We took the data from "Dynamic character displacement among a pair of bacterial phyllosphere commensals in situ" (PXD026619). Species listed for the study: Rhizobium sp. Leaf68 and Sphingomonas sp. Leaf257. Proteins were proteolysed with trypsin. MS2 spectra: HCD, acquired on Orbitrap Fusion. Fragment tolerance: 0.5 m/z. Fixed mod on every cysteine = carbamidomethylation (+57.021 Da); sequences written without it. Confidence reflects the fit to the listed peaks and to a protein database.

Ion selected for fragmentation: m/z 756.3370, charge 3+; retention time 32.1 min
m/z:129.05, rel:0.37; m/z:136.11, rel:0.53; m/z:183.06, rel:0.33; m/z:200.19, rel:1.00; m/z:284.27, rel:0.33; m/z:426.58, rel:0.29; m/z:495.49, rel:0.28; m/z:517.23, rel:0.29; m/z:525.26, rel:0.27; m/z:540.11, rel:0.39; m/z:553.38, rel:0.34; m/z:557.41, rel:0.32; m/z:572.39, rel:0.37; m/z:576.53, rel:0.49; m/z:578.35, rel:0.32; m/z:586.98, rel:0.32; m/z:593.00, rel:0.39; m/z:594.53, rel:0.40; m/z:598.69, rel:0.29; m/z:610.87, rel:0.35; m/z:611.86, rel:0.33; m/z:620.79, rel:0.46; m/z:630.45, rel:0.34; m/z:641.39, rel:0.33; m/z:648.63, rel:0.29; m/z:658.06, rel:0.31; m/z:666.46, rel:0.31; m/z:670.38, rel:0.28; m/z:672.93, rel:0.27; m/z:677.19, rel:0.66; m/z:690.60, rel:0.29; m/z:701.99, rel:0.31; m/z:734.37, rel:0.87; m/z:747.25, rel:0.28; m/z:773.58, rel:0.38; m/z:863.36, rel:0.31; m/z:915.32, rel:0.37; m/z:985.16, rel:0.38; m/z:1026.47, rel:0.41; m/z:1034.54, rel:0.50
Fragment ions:
136.11,imm(Y)
200.19,b2
540.11,b11²⁺
677.19,y7
701.99,y13²⁺
734.37,y8
863.36,y9
985.16,y19²⁺
1026.47,y10
1034.54,y20²⁺
Best candidate: AQVGEDAHGNVYYEGGTDTAGR
Estimated confidence: 90%
Runners-up: none found
Mods: none
Monoisotopic mass: 2265.9887 Da
Precursor error: +0.2 ppm
Share of listed intensity explained: 35%
Bond coverage: 8 of 21
Protein match: NADH:ubiquinone oxidoreductase subunit NDUFA12 (N4G62_11695, A0ABU5LRX1)
Residues: 26-47
Neutral mass: 2265.989 Da
Order not shown by the fragments: A1-Q2, G4-G9, N10-V11, G16-R22